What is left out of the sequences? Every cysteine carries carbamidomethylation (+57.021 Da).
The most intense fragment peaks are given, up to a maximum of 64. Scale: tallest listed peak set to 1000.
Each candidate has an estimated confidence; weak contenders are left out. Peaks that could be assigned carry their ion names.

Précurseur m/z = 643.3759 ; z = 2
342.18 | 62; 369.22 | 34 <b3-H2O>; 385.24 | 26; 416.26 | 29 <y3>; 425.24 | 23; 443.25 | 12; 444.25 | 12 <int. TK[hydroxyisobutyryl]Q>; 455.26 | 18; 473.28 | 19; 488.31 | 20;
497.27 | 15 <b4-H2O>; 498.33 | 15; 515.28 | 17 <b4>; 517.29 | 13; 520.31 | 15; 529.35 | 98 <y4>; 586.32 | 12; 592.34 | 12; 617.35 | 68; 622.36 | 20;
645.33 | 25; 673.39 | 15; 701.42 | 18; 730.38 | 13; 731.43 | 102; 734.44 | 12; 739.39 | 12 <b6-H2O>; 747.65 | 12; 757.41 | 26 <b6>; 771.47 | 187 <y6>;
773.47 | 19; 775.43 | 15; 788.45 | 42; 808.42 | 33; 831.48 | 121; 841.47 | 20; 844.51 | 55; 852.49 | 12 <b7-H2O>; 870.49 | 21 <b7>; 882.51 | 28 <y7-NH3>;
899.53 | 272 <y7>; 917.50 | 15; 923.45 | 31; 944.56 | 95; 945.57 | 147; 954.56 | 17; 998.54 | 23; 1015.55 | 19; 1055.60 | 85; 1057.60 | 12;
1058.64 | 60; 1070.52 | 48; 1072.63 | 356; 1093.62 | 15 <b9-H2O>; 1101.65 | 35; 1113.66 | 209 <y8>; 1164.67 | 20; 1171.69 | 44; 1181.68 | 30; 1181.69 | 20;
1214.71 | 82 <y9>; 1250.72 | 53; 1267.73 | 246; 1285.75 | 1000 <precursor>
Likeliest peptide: ATK[hydroxyisobutyryl]QELLQLR 90%
PTMs: hydroxyisobutyrylation on K3; Precursor error: -2.3 ppm; Explained intensity: 49%; Bond coverage: 6 of 9; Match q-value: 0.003; Neutral mass: 1284.737 Da; Stretches of unproven order: E5-L6, Q8-R10

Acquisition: Derived from Mus musculus. Recorded for this sample: material: kidney. The proteins had been digested by trypsin. Recorded on timsTOF Pro. These are deconvoluted peaks, so an ion of higher charge, the precursor included, can appear at its 1+ m/z.